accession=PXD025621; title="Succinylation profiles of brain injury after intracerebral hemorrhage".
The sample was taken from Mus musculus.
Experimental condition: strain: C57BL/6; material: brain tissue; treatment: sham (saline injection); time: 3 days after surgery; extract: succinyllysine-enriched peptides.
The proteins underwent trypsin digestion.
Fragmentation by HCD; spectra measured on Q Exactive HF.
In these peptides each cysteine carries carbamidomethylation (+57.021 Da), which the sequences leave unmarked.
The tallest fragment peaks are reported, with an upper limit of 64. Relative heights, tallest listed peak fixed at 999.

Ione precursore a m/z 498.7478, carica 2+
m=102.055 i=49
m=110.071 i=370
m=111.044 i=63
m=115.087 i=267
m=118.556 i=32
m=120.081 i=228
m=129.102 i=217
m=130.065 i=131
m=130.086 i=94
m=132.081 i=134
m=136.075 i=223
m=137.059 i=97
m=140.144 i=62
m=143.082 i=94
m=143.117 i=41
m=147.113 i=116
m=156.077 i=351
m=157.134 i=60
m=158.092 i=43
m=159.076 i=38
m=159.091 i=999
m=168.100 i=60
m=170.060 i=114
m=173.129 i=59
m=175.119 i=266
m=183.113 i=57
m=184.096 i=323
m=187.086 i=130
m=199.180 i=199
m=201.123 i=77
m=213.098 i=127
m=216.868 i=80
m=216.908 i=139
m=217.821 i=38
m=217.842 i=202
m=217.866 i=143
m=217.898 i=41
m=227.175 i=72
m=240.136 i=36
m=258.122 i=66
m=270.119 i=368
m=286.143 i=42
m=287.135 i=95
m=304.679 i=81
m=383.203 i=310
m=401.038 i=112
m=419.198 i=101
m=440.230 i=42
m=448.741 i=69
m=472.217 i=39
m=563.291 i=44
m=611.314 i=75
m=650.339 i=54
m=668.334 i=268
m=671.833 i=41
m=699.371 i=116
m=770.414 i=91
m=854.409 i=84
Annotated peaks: y1 at 156.077, y2 at 213.098, y3 at 270.119, y4 at 383.203, y5 at 611.314, y6 at 668.334, y7 at 854.409, b2 at 143.082, y7-NH3++ at 419.198, a2 at 115.087, int(AW) at 258.122, int(WGK(succ)) at 472.217, immonium H at 110.071, immonium W at 159.091
Candidate peptides:
1. AAWGK(succ)IGGH (prob. 0.90)
Formula: C45H65N13O13
Precursor error: -1.4 ppm
Share of listed intensity explained: 44%
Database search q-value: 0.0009
Measured neutral mass: 995.481 Da